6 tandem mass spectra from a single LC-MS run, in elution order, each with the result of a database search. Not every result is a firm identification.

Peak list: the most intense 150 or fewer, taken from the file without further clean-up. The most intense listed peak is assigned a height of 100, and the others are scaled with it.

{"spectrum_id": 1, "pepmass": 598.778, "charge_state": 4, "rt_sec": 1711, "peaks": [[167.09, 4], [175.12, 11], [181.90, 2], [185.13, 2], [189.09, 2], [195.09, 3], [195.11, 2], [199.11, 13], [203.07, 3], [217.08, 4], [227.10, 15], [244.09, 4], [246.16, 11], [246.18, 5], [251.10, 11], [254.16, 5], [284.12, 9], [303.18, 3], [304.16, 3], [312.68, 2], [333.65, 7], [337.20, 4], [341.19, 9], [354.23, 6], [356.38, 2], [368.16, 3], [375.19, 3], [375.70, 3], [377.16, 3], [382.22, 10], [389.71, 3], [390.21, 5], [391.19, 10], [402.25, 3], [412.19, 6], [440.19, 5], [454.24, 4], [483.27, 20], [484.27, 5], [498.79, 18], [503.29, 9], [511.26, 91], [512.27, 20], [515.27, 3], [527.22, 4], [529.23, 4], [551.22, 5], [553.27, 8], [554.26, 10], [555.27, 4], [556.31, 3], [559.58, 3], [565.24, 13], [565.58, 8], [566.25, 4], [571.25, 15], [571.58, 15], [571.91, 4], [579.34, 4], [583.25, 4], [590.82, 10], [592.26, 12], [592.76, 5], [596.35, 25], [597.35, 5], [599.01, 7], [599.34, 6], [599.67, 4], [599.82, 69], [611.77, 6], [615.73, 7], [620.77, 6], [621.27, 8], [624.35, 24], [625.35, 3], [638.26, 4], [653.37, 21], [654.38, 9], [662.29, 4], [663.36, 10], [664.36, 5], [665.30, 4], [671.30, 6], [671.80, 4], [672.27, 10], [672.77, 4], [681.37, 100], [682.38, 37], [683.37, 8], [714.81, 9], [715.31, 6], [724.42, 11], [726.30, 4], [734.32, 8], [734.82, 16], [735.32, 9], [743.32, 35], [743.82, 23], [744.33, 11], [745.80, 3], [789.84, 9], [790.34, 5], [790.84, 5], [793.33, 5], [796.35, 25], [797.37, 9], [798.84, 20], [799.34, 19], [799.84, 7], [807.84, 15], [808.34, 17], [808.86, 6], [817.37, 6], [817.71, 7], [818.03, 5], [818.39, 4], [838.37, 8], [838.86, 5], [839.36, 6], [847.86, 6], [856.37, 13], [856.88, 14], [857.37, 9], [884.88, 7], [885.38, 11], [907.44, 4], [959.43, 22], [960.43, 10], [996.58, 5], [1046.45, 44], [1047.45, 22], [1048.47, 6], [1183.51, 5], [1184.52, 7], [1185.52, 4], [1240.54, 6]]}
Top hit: RPGAELGPEGSTGHSYNQYSQ(deam)R
ID confidence: 55%
Other contenders: RPGAELGPEGSTGHSYN(deam)QYSQR [25%]; RPGAELGPEGSTGHSYNQ(deam)YSQR [15%]
Localization is not certain.
What each peak is (best match): {"175.12": "y1+ +R", "304.16": "y2+ +Q(deam)", "391.19": "y3+ +S", "554.26": "y4+ +Y", "796.35": "y6+ +NQ", "959.43": "y7+ +Y", "1046.45": "y8+ +S", "1183.51": "y9+ +H", "592.26": "y9++", "1240.54": "y10+ +G", "620.77": "y10++", "671.30": "y11++ +T", "714.81": "y12++ +S", "743.32": "y13++ +G", "807.84": "y14++ +E", "856.37": "y15++ +P", "571.25": "y15+++", "884.88": "y16++ +G", "254.16": "b2+ +RP", "382.22": "b4+ +GA", "511.26": "b5+ +E", "624.35": "b6+ +L", "312.68": "b6++", "681.37": "b7+ +G", "341.19": "b7++", "389.71": "b8++ +P", "454.24": "b9++ +E", "583.25": "y9-H2O++", "611.77": "y10-H2O++", "662.29": "y11-H2O++", "734.32": "y13-H2O++", "798.84": "y14-H2O++", "847.86": "y15-NH3++", "663.36": "b7-H2O+", "354.23": "a4+", "483.27": "a5+", "596.35": "a6+", "653.37": "a7+", "167.09": "internal GH-CO", "189.09": "internal ST", "195.09": "internal GH", "199.11": "internal PE-CO", "217.08": "internal SQ(deam)", "227.10": "internal PE", "251.10": "internal SY", "284.12": "internal GPE", "529.23": "internal PEGSTG", "484.27": "a5+ isotope", "512.27": "b5+ isotope", "555.27": "y4+ isotope", "571.58": "y15+++ isotope", "571.91": "y15+++ 2nd isotope", "592.76": "y9++ isotope", "597.35": "a6+ isotope", "621.27": "y10++ isotope", "625.35": "b6+ isotope", "654.38": "a7+ isotope", "664.36": "b7-H2O+ isotope", "671.80": "y11++ isotope", "682.38": "b7+ isotope", "715.31": "y12++ isotope", "743.82": "y13++ isotope", "744.33": "y13++ 2nd isotope", "799.34": "y14-H2O++ isotope", "799.84": "y14-H2O++ 2nd isotope", "808.34": "y14++ isotope", "856.88": "y15++ isotope", "857.37": "y15++ 2nd isotope", "885.38": "y16++ isotope", "960.43": "y7+ isotope", "1047.45": "y8+ isotope", "1184.52": "y9+ isotope", "1185.52": "y9+ 2nd isotope"}

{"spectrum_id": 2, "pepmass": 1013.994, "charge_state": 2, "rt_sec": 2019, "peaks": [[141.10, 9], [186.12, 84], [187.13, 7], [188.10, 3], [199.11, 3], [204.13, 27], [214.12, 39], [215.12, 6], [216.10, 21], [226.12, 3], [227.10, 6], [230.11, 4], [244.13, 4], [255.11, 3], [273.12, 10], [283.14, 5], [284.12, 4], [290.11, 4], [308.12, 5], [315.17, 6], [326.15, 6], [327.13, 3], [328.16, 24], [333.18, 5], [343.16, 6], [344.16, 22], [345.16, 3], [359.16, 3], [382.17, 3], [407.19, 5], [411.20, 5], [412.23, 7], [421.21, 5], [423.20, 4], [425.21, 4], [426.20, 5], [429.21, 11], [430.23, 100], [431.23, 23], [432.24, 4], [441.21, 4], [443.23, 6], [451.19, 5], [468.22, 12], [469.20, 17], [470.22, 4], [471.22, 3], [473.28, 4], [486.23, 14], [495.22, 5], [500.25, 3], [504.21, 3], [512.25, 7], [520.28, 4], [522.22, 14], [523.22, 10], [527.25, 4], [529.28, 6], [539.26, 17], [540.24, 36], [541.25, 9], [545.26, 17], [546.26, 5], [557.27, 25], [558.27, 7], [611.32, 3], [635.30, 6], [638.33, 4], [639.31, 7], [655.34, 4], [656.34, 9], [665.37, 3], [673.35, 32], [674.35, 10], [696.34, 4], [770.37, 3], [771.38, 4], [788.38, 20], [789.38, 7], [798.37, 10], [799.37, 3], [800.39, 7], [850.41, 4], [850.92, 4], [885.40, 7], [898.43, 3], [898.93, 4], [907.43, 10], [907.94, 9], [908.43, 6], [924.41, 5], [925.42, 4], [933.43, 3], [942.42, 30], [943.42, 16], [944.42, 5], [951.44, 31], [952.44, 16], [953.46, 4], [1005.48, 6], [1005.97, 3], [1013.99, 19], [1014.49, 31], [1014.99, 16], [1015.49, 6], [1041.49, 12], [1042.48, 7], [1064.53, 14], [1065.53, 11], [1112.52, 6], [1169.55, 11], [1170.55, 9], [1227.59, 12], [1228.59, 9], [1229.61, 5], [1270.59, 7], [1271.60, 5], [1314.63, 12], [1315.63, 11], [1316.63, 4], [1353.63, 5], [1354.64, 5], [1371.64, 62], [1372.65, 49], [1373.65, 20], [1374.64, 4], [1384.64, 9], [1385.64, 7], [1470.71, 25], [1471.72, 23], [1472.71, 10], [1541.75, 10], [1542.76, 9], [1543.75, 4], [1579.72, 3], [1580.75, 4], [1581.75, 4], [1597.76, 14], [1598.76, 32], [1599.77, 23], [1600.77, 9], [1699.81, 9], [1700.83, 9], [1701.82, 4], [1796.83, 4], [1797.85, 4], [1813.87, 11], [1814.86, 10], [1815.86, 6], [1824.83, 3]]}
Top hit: (cam)-GVNTGAVGSYIYDKDPEGK
ID confidence: 25%
Other contenders: nothing close
What each peak is: {"204.13": "y2+ +GK", "333.18": "y3+ +E", "430.23": "y4+ +P", "545.26": "y5+ +D", "673.35": "y6+ +K", "788.38": "y7+ +D", "951.44": "y8+ +Y", "1064.53": "y9+ +I", "1227.59": "y10+ +Y", "1314.63": "y11+ +S", "1371.64": "y12+ +G", "1470.71": "y13+ +V", "1541.75": "y14+ +A", "771.38": "y14++", "1598.76": "y15+ +G", "1699.81": "y16+ +T", "850.41": "y16++", "1813.87": "y17+ +N", "907.43": "y17++", "214.12": "b2+ +(cam)-GV", "328.16": "b3+ +N", "429.21": "b4+ +T", "486.23": "b5+ +G", "557.27": "b6+ +A", "656.34": "b7+ +V", "800.39": "b9+ +GS", "1597.76": "b15+", "315.17": "y3-H2O+", "527.25": "y5-H2O+", "655.34": "y6-H2O+", "770.37": "y7-H2O+", "933.43": "y8-H2O+", "1353.63": "y12-H2O+", "1796.83": "y17-NH3+", "898.43": "y17-H2O++", "411.20": "b4-H2O+", "468.22": "b5-H2O+", "469.20": "b5-NH3+", "539.26": "b6-H2O+", "540.24": "b6-NH3+", "638.33": "b7-H2O+", "639.31": "b7-NH3+", "696.34": "b8-NH3+", "186.12": "a2+", "529.28": "a6+", "1005.48": "prec-NH3++", "1013.99": "prec++", "188.10": "internal NT-CO", "199.11": "internal PE-CO", "216.10": "internal NT", "227.10": "internal PE", "230.11": "internal TGA", "244.13": "internal DK", "255.11": "internal NTG-H2O", "273.12": "internal NTG", "284.12": "internal PEG", "290.11": "internal GSY-H2O", "308.12": "internal GSY", "344.16": "internal NTGA", "359.16": "internal DKD", "407.19": "internal YDK", "421.21": "internal GSYI", "520.28": "internal IYDK", "522.22": "internal YDKD", "187.13": "a2+ isotope", "215.12": "b2+ isotope", "345.16": "internal NTGA isotope", "431.23": "y4+ isotope", "432.24": "y4+ 2nd isotope", "541.25": "b6-NH3+ isotope", "546.26": "y5+ isotope", "558.27": "b6+ isotope", "674.35": "y6+ isotope", "789.38": "y7+ isotope", "850.92": "y16++ isotope", "898.93": "y17-H2O++ isotope", "907.94": "y17++ isotope", "908.43": "y17++ 2nd isotope", "952.44": "y8+ isotope", "1005.97": "prec-NH3++ isotope", "1014.49": "prec++ isotope", "1014.99": "prec++ 2nd isotope", "1015.49": "prec++ 3rd isotope", "1065.53": "y9+ isotope", "1228.59": "y10+ isotope", "1315.63": "y11+ isotope", "1316.63": "y11+ 2nd isotope", "1354.64": "y12-H2O+ isotope", "1372.65": "y12+ isotope", "1373.65": "y12+ 2nd isotope", "1471.72": "y13+ isotope", "1472.71": "y13+ 2nd isotope", "1542.76": "y14+ isotope", "1599.77": "y15+ isotope", "1600.77": "y15+ 2nd isotope", "1797.85": "y17-NH3+ isotope", "1814.86": "y17+ isotope", "1815.86": "y17+ 2nd isotope"}

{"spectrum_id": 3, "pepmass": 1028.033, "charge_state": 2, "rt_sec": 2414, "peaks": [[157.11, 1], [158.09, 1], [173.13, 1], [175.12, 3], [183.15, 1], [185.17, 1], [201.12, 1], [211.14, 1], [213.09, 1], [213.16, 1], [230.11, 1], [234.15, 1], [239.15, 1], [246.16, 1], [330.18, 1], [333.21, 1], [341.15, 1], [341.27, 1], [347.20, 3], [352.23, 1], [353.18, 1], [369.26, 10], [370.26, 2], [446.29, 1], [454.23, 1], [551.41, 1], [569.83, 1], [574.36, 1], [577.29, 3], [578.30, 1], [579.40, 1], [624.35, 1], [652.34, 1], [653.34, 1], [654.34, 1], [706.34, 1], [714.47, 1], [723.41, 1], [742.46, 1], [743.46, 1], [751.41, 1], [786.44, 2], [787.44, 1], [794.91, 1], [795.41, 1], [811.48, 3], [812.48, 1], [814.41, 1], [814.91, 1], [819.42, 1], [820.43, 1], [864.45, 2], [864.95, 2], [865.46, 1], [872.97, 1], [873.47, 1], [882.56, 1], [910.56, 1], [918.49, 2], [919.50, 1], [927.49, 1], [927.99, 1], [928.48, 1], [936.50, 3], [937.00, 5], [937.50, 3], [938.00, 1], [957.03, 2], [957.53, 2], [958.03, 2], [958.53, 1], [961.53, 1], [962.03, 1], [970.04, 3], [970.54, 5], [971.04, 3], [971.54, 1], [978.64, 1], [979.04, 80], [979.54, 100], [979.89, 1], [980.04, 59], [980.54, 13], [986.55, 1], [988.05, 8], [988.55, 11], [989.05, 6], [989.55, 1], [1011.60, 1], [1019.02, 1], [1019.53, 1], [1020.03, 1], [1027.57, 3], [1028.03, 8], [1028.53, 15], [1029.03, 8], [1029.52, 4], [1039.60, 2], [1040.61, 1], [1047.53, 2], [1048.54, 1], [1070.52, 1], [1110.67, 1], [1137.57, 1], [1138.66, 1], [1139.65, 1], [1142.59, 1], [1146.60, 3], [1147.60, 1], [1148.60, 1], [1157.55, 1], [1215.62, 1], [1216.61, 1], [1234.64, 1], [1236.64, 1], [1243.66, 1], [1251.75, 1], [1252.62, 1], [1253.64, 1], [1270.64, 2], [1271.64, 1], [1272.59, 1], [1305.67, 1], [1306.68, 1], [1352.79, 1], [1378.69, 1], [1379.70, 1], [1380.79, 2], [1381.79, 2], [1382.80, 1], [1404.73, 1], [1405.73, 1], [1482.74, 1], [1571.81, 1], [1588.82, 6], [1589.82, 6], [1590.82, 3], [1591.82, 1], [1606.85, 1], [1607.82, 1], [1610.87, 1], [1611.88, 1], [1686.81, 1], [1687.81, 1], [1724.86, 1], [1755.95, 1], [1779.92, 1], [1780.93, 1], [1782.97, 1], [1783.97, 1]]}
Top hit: LVRPLYS(ph)VEVIETETAR
ID confidence: 99%
Other contenders: nothing close
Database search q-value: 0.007
What each peak is: {"175.12": "y1+ +R", "246.16": "y2+ +A", "347.20": "y3+ +T", "577.29": "y5+ +TE", "706.34": "y6+ +E", "819.42": "y7+ +I", "918.49": "y8+ +V", "1047.53": "y9+ +E", "1146.60": "y10+ +V", "1686.81": "y14+", "213.16": "b2+ +LV", "369.26": "b3+ +R", "579.40": "b5+ +PL", "742.46": "b6+ +Y", "1137.57": "b9+ +S(ph)VE", "1236.64": "b10+ +V", "157.11": "y1-H2O+", "158.09": "y1-NH3+", "330.18": "y3-NH3+", "1215.62": "y11-H3PO4+", "1378.69": "y12-H3PO4+", "1588.82": "y14-H3PO4+", "794.91": "y14-H3PO4++", "872.97": "y15-H3PO4++", "352.23": "b3-NH3+", "811.48": "b7-H3PO4+", "910.56": "b8-H3PO4+", "1039.60": "b9-H3PO4+", "1138.66": "b10-H3PO4+", "569.83": "b10-H3PO4++", "1251.75": "b11-H3PO4+", "1380.79": "b12-H3PO4+", "1782.97": "b16-H3PO4+", "185.17": "a2+", "341.27": "a3+", "551.41": "a5+", "714.47": "a6+", "979.04": "prec-H3PO4++", "1019.02": "prec-H2O++", "1028.03": "prec++", "183.15": "internal PL-CO", "211.14": "internal PL", "370.26": "b3+ isotope", "578.30": "y5+ isotope", "743.46": "b6+ isotope", "795.41": "y14-H3PO4++ isotope", "812.48": "b7-H3PO4+ isotope", "820.43": "y7+ isotope", "873.47": "y15-H3PO4++ isotope", "919.50": "y8+ isotope", "979.54": "prec-H3PO4++ isotope", "980.04": "prec-H3PO4++ 2nd isotope", "980.54": "prec-H3PO4++ 3rd isotope", "1019.53": "prec-H2O++ isotope", "1020.03": "prec-H2O++ 2nd isotope", "1028.53": "prec++ isotope", "1029.03": "prec++ 2nd isotope", "1040.61": "b9-H3PO4+ isotope", "1048.54": "y9+ isotope", "1147.60": "y10+ isotope", "1148.60": "y10+ 2nd isotope", "1216.61": "y11-H3PO4+ isotope", "1379.70": "y12-H3PO4+ isotope", "1381.79": "b12-H3PO4+ isotope", "1382.80": "b12-H3PO4+ 2nd isotope", "1589.82": "y14-H3PO4+ isotope", "1590.82": "y14-H3PO4+ 2nd isotope", "1591.82": "y14-H3PO4+ 3rd isotope", "1687.81": "y14+ isotope", "1783.97": "b16-H3PO4+ isotope"}

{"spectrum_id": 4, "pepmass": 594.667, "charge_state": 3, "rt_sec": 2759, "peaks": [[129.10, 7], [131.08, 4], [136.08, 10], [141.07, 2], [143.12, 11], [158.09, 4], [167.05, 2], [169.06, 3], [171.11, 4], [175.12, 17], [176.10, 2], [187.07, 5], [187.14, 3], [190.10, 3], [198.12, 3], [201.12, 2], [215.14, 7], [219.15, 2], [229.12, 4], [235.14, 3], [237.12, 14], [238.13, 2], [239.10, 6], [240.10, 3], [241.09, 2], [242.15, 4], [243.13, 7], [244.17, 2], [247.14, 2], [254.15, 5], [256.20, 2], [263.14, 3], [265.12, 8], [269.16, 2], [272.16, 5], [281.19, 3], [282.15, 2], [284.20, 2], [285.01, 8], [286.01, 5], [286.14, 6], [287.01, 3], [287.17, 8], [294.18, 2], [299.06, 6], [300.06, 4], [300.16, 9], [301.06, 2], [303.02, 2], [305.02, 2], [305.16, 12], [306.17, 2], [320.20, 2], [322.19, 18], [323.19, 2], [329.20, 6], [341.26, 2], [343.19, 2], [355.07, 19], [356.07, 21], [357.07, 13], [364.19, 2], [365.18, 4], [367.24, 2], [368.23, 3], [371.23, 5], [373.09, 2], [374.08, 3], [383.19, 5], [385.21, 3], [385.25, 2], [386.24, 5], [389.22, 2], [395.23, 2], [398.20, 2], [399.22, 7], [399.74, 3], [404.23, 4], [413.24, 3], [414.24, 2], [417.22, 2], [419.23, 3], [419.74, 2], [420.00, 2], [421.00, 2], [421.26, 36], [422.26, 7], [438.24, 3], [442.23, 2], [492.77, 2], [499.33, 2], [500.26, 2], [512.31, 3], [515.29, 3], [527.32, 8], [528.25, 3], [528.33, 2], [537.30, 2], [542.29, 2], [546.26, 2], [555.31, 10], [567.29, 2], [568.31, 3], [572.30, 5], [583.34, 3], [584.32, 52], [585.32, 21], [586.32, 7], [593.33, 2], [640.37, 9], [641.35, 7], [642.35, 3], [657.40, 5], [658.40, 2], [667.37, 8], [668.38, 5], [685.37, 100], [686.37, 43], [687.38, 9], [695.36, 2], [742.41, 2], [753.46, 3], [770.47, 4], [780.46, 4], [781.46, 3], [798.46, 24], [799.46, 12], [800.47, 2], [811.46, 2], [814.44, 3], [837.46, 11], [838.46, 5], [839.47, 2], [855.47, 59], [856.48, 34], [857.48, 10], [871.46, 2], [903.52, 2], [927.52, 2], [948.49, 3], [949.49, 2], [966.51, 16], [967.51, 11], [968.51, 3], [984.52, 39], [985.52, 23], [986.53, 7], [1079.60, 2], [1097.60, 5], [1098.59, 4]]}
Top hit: (cam)-TKVEGLLEGLTYVFR
ID confidence: 70%
Other contenders: nothing close
What each peak is: {"175.12": "y1+ +R", "322.19": "y2+ +F", "421.26": "y3+ +V", "584.32": "y4+ +Y", "685.37": "y5+ +T", "855.47": "y7+ +GL", "287.17": "b2+ +(cam)-TK", "386.24": "b3+ +V", "515.29": "b4+ +E", "572.30": "b5+ +G", "343.19": "b6++ +L", "798.46": "b7+ +L", "399.74": "b7++", "927.52": "b8+ +E", "492.77": "b9++ +G", "158.09": "y1-NH3+", "305.16": "y2-NH3+", "404.23": "y3-NH3+", "567.29": "y4-NH3+", "837.46": "y7-H2O+", "419.23": "y7-H2O++", "269.16": "b2-H2O+", "368.23": "b3-H2O+", "667.37": "b6-H2O+", "780.46": "b7-H2O+", "1079.60": "b10-H2O+", "131.08": "a1+", "143.12": "internal GL-CO", "169.06": "internal EG-H2O", "171.11": "internal GL", "187.07": "internal EG", "187.14": "internal LT-CO", "201.12": "internal VE-CO", "215.14": "internal LT", "219.15": "internal VF-CO", "229.12": "internal VE", "235.14": "internal YV-CO", "237.12": "internal TY-CO", "243.13": "internal LE", "247.14": "internal VF", "254.15": "internal GLT-H2O", "263.14": "internal YV", "265.12": "internal TY", "272.16": "internal GLT", "282.15": "internal EGL-H2O", "284.20": "internal GLL", "286.14": "internal VEG", "300.16": "internal EGL", "364.19": "internal TYV", "399.22": "internal VEGL", "413.24": "internal EGLL", "414.24": "internal KVEG", "136.08": "immonium Y", "238.13": "internal TY-CO isotope", "306.17": "y2-NH3+ isotope", "323.19": "y2+ isotope", "419.74": "y7-H2O++ isotope", "422.26": "y3+ isotope", "585.32": "y4+ isotope", "586.32": "y4+ 2nd isotope", "668.38": "b6-H2O+ isotope", "686.37": "y5+ isotope", "687.38": "y5+ 2nd isotope", "781.46": "b7-H2O+ isotope", "799.46": "b7+ isotope", "800.47": "b7+ 2nd isotope", "838.46": "y7-H2O+ isotope", "839.47": "y7-H2O+ 2nd isotope", "856.48": "y7+ isotope", "857.48": "y7+ 2nd isotope"}

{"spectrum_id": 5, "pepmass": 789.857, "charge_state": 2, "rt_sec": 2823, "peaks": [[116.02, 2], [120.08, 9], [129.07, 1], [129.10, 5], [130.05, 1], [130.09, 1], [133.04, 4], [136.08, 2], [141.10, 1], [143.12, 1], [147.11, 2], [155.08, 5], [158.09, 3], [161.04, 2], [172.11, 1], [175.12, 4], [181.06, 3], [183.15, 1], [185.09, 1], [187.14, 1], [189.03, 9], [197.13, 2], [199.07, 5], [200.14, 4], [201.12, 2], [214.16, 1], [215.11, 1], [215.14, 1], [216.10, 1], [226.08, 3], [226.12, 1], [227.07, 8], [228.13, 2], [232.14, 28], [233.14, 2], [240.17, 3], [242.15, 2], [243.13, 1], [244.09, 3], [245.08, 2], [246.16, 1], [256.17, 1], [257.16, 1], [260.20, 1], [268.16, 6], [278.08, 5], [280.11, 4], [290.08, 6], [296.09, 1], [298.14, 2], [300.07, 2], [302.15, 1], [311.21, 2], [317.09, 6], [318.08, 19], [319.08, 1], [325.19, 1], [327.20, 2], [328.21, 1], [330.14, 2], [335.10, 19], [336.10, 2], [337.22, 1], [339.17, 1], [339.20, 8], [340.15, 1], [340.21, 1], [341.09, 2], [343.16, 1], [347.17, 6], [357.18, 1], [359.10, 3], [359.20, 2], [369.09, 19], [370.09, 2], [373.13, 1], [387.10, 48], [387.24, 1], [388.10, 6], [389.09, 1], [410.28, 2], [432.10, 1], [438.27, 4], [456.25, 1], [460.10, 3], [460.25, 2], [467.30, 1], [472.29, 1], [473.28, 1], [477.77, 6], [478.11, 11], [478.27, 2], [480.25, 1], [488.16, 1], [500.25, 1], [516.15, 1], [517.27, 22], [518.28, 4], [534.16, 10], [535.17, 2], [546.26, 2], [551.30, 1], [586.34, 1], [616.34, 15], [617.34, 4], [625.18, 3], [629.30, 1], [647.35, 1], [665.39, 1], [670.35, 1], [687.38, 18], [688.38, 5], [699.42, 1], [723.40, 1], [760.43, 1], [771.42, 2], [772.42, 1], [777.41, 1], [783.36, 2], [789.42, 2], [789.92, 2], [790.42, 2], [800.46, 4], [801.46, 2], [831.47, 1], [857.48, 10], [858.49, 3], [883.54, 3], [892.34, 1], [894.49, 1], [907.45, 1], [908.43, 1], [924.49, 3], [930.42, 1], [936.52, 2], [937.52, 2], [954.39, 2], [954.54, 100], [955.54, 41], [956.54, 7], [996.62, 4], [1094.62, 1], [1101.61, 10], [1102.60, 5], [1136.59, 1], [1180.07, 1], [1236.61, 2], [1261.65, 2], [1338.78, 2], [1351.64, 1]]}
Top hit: (fo)-C(cam)EC(cam)FPGLAVGLDGR
ID confidence: 90%
Other contenders: nothing close
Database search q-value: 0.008
What each peak is: {"175.12": "y1+ +R", "232.14": "y2+ +G", "347.17": "y3+ +D", "460.25": "y4+ +L", "517.27": "y5+ +G", "616.34": "y6+ +V", "687.38": "y7+ +A", "800.46": "y8+ +L", "857.48": "y9+ +G", "954.54": "y10+ +P", "477.77": "y10++", "1101.61": "y11+ +F", "551.30": "y11++", "189.03": "b1+ +(fo)-C(cam)", "318.08": "b2+ +E", "478.11": "b3+ +C(cam)", "625.18": "b4+ +F", "892.34": "b7+ +PGL", "158.09": "y1-NH3+", "215.11": "y2-NH3+", "330.14": "y3-NH3+", "500.25": "y5-NH3+", "670.35": "y7-NH3+", "937.52": "y10-NH3+", "300.07": "b2-H2O+", "460.10": "b3-H2O+", "161.04": "a1+", "290.08": "a2+", "155.08": "internal PG", "228.13": "internal AVG", "242.15": "internal GLA", "268.16": "internal PGL", "302.15": "internal FPG", "339.20": "internal PGLA", "343.16": "internal GLDG", "438.27": "internal PGLAV", "120.08": "immonium F", "133.04": "immonium C(cam)", "233.14": "y2+ isotope", "319.08": "b2+ isotope", "340.21": "internal PGLA isotope", "478.27": "y10++ isotope", "518.28": "y5+ isotope", "688.38": "y7+ isotope", "801.46": "y8+ isotope", "858.49": "y9+ isotope", "955.54": "y10+ isotope", "956.54": "y10+ 2nd isotope"}

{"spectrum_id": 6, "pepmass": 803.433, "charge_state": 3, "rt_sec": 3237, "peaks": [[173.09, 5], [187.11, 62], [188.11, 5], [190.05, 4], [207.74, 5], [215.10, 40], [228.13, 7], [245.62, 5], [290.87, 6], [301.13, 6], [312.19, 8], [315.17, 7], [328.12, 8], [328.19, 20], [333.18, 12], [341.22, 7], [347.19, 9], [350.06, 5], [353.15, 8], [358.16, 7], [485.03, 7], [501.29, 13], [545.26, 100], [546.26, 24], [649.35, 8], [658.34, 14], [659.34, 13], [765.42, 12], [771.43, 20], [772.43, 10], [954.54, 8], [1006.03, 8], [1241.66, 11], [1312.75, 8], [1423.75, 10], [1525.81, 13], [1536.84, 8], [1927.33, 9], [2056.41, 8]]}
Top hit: DVLATNGVIHFIDELLIPDS(fo)AK
ID confidence: 40%
Other contenders: nothing close
What each peak is: {"333.18": "y3+ +S(fo)AK", "545.26": "y5+ +PD", "658.34": "y6+ +I", "771.43": "y7+ +L", "1241.66": "y11+", "1525.81": "y13+ +HF", "215.10": "b2+ +DV", "328.19": "b3+ +L", "315.17": "y3-H2O+", "187.11": "a2+", "173.09": "internal AT", "328.12": "internal PDS(fo)", "358.16": "internal IDE", "188.11": "a2+ isotope", "546.26": "y5+ isotope", "772.43": "y7+ isotope"}

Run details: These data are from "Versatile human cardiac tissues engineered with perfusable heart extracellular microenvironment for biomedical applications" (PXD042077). Source organism: Sus scrofa domesticus. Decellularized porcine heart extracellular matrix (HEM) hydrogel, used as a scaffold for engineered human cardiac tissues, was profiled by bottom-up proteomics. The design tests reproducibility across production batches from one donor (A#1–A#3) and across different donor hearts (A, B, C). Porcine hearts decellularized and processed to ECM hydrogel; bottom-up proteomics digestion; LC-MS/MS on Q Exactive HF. Sample conditions: material: decellularized heart extracellular matrix hydrogel. The protease used was trypsin. The fragmentation method was HCD, and the measurements were made on Q Exactive HF.